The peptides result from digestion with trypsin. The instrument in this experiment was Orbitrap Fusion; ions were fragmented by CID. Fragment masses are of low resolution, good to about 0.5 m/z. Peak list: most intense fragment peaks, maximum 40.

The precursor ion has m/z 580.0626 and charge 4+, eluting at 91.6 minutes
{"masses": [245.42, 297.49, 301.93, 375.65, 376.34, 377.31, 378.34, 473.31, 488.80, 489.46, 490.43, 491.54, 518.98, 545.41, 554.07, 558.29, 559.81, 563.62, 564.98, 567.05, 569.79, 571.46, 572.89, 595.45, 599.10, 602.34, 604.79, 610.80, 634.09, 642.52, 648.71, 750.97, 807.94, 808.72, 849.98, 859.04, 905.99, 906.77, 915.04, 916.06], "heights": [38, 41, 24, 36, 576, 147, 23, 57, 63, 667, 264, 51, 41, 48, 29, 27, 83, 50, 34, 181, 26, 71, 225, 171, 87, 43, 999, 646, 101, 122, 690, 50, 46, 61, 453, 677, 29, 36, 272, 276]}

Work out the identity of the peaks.
376.34 → y1+ +K(tmt)
489.46 → y2+ +L
245.42 → y2++
602.34 → y3+ +L
301.93 → y3++
563.62 → b8++
599.10 → b9++ +A
642.52 → b10++ +S
807.94 → b13++ +SED
915.04 → b15++ +TL
490.43 → y2+ M+1

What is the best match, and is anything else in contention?
(tmt)-M(ox)PFPVNHGASSEDTLLK(tmt) (99%)

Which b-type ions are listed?
b8, b9, b10, b13 and b15.